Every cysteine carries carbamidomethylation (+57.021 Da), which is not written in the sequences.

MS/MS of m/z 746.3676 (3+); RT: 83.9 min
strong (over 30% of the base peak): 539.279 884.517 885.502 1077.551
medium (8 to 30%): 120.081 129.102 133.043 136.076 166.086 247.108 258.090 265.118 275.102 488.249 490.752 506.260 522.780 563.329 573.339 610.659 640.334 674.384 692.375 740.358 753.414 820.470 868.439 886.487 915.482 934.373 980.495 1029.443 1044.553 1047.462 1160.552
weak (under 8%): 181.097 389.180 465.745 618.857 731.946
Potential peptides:
  EYDPAKDDLIPCKEAGIRF, 0.99
Modified residues: only the fixed ones
Theoretical neutral mass: 2236.0834 Da
Precursor error: -1.1 ppm
Bonds covered: 9 of 18
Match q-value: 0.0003
Protein's organism: Homo sapiens
Measured neutral mass: 2236.081 Da
Residues whose order the peaks leave open: E1-D3, P4-D8, A15-R18
What each peak is: 120.081 F immonium, 133.043 C(cam) immonium, 136.076 Y immonium, 166.086 y(1)+, 258.090 internal-PC, 265.118 a(2)+, 275.102 b(2)-H2O+, 490.752 y(8)++, 539.279 y(9)++, 563.329 y(5)+, 610.659 y(16)+++, 640.334 internal-PAKDDL, 692.375 y(6)+, 740.358 precursor-H2O+++, 820.470 y(7)+, 915.482 y(16)++, 934.373 b(8)+, 980.495 y(8)+, 1029.443 b(9)-H2O+, 1047.462 b(9)+, 1077.551 y(9)+, 1160.552 b(10)+

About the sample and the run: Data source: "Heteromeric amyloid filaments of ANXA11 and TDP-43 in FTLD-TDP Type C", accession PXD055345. Organism(s): Homo sapiens. Experimental condition: material: prefrontal cortex, sarkosyl-insoluble filament extract; clinical group: FTLD-TDP type C; extract: sarkosyl-insoluble, chymotrypsin digest; fraction: 3. The digesting enzyme was chymotrypsin. Which instrument and fragmentation? Q Exactive Plus and HCD.